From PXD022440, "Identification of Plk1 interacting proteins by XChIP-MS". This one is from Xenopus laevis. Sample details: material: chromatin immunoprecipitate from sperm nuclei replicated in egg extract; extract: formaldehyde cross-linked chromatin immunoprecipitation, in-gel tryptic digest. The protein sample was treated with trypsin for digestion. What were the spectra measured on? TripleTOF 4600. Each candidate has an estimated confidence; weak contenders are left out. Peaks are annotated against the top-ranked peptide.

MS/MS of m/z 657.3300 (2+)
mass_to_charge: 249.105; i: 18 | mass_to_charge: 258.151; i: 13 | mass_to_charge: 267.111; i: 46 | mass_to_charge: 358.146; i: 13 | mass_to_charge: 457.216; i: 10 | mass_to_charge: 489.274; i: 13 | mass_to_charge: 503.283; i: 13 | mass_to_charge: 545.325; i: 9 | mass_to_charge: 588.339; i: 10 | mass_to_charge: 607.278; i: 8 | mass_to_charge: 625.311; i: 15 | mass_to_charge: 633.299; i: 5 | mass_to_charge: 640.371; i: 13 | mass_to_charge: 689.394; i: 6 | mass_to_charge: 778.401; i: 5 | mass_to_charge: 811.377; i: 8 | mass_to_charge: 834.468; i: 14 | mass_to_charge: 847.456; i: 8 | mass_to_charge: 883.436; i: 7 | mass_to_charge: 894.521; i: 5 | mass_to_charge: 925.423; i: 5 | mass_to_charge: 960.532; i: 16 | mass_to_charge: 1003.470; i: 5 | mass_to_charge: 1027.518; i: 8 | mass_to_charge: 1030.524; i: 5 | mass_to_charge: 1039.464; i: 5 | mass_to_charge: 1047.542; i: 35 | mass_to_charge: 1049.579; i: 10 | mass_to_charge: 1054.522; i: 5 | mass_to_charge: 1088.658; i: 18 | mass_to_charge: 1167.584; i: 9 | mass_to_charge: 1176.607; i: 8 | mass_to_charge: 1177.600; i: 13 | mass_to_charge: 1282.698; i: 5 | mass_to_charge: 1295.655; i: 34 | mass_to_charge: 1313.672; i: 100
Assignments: y4 (503.283) | y8 (960.532) | y9 +S (1047.542) | y10 +E (1176.607) | b2 +HE (267.111) | b7 (811.377) | b8 +N (925.423) | y2-H2O (258.151) | y9-NH3 (1030.524) | b6-H2O (607.278)
Assignment: HESLASWNLEK
Assignment confidence: near certain
Precursor error: +3.3 ppm
Share of listed intensity explained: 30%
Bond coverage: 5 of 10
Protein: Protein FAM162A isoform X1 (LOC108709281, A0A1L8H5J9)